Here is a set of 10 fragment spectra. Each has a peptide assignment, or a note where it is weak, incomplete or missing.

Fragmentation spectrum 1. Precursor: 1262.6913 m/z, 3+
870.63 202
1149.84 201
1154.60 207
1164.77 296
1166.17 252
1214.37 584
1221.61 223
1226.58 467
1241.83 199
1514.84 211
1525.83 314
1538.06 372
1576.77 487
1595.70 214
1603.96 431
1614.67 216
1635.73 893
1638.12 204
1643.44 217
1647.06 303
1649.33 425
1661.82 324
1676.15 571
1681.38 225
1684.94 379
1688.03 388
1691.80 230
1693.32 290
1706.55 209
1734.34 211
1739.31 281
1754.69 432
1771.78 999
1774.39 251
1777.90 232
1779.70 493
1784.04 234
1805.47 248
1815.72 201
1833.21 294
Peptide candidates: no peptide assigned

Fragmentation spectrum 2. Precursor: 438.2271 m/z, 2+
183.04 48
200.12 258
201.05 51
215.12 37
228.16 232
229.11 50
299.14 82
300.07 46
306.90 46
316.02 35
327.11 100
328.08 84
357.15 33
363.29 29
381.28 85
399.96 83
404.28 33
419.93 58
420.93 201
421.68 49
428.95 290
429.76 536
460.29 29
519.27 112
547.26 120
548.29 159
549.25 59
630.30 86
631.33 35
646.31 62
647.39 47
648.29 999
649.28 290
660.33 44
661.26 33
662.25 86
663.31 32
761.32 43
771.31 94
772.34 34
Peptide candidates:
1. NLEDLGSK [75%]
Peaks accounted for: {"200.12": "a2", "228.16": "b2", "357.15": "b3", "381.28": "y7++", "404.28": "y4", "519.27": "y5", "630.30": "y6-H2O", "648.29": "y6", "649.28": "y6 M+1", "761.32": "y7"}

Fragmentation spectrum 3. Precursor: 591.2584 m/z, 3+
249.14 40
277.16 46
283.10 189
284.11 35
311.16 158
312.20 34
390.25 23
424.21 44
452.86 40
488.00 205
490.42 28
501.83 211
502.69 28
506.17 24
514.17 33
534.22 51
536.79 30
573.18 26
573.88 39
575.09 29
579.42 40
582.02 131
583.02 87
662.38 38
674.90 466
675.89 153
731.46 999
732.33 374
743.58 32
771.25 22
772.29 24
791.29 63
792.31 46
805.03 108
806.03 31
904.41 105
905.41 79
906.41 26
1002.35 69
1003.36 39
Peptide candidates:
1. YFIC[Carbamidomethyl]SVPGHC[Carbamidomethyl]SEGMK [90%]
Monoisotopic mass: 1770.7528 Da
Organism: Ceratopteris richardii
Residues the ladder does not order: C4-V6, P7-K15
Peaks accounted for: {"283.10": "a2", "311.16": "b2", "424.21": "b3", "488.00": "y13+++", "501.83": "y9++", "534.22": "y5-NH3", "674.90": "y12++", "731.46": "y13++", "805.03": "y14++", "1002.35": "y9", "1003.36": "y9 M+1"}

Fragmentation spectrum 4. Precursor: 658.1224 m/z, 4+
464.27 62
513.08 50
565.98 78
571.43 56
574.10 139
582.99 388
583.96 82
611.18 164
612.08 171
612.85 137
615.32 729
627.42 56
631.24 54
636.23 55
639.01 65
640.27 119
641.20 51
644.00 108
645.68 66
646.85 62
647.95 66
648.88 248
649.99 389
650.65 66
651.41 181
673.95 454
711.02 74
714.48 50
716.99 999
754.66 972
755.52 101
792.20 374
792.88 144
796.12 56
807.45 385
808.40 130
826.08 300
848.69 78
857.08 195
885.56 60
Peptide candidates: none found

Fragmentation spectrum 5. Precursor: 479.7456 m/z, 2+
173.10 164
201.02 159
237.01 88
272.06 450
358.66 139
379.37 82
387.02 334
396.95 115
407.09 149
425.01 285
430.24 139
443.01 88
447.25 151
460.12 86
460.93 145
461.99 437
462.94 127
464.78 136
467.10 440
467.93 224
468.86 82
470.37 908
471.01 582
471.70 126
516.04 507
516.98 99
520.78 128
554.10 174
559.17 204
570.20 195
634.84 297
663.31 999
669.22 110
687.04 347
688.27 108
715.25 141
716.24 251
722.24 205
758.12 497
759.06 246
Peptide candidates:
1. EISIEDPR [65%]
Peaks accounted for: {"272.06": "y2", "358.66": "y6++", "387.02": "y3", "425.01": "b4-H2O", "443.01": "b4", "470.37": "p-H2O++", "516.04": "y4", "516.98": "y4 M+1", "554.10": "b5-H2O", "669.22": "b6-H2O", "687.04": "b6", "716.24": "y6"}

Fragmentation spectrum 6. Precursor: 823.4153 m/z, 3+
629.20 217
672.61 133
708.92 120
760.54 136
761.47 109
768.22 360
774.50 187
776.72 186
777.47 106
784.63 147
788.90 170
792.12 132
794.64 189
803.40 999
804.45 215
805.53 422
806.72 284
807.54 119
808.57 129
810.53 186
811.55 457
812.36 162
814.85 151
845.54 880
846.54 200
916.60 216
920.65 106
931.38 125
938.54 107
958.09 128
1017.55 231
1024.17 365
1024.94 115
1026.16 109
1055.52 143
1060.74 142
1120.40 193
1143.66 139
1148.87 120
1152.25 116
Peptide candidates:
1. QWFGAGIFAENTETAPVNIFQK [60%]
Peaks accounted for: {"760.54": "b7", "768.22": "b14-H2O++", "803.40": "b15-H2O++", "845.54": "y7", "846.54": "y7 M+1", "916.60": "y8", "1017.55": "y9", "1024.17": "b19++"}

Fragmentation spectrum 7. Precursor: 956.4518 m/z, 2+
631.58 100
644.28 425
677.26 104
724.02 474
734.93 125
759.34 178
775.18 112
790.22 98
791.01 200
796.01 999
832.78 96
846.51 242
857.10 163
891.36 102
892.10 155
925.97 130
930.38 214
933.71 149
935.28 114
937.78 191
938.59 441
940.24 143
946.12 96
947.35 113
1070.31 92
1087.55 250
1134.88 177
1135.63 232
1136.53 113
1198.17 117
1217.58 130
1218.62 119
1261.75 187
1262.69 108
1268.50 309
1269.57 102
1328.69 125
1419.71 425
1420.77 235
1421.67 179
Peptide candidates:
1. GYTPYLDETLDPANQSK [90%]
Monoisotopic mass: 1910.8898 Da
Organism: Ceratopteris richardii
Residues the ladder does not order: G1-Y2, P4-L6, D7-L10, P12-K17
Peaks accounted for: {"644.28": "y6", "677.26": "b6-H2O", "759.34": "y7", "796.01": "y14++", "846.51": "y15++", "947.35": "p-H2O++", "1135.63": "b10-H2O", "1136.53": "b10-H2O M+1", "1217.58": "y11", "1218.62": "y11 M+1", "1268.50": "b11", "1269.57": "b11 M+1"}

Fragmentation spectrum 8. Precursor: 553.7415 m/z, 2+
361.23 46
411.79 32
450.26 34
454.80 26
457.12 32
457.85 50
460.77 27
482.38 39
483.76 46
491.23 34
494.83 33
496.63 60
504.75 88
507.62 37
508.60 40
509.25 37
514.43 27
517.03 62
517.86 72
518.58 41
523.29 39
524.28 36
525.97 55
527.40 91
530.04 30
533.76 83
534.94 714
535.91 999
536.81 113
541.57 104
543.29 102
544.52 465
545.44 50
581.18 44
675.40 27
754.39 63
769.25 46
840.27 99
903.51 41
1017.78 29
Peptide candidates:
1. HEAASYEDGK [55%]
Peaks accounted for: {"544.52": "p-H2O++", "769.25": "y7", "840.27": "y8", "903.51": "b8"}

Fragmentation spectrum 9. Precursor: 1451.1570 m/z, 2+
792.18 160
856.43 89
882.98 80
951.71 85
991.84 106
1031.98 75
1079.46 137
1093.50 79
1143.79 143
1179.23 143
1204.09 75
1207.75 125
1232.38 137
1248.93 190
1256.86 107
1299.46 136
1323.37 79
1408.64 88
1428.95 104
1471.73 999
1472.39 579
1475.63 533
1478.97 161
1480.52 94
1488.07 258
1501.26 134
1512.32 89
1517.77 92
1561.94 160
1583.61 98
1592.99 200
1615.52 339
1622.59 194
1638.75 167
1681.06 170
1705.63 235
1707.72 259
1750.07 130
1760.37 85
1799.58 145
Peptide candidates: not identified

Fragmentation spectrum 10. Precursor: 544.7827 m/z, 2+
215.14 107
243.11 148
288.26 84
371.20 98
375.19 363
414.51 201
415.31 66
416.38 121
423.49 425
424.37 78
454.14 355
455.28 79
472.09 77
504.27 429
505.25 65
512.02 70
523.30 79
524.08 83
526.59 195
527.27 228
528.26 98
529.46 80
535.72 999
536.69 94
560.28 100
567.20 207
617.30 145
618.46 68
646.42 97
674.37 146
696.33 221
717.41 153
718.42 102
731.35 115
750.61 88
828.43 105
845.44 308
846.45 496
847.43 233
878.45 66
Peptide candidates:
1. EIDGGLESLR [99%]
Monoisotopic mass: 1087.5510 Da
Organism: Ceratopteris richardii
Residues the ladder does not order: E1-I2, L9-R10
Peaks accounted for: {"215.14": "a2", "243.11": "b2", "288.26": "y2", "375.19": "y3", "423.49": "y8++", "454.14": "b5-H2O", "455.28": "b5-H2O M+1", "472.09": "b5", "504.27": "y4", "505.25": "y4 M+1", "535.72": "p-H2O++", "567.20": "b6-H2O", "617.30": "y5", "618.46": "y5 M+1", "674.37": "y6", "696.33": "b7-H2O", "731.35": "y7", "828.43": "y8-H2O", "846.45": "y8", "847.43": "y8 M+1"}

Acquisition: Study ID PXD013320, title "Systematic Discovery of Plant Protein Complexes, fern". Source species: Ceratopteris richardii. Frozen fronds powdered, extracted in Tris/NaCl/NP40 buffer, fractionated by SEC (BioSep SEC-s4000), SP3 bead digestion with trypsin, C18 desalting, Orbitrap Fusion data-dependent CID, 75 min gradient. Protease for the digest: trypsin. Measurements were performed with Orbitrap Fusion as the instrument. Fragments were measured at unit resolution, so match them within 0.5 m/z.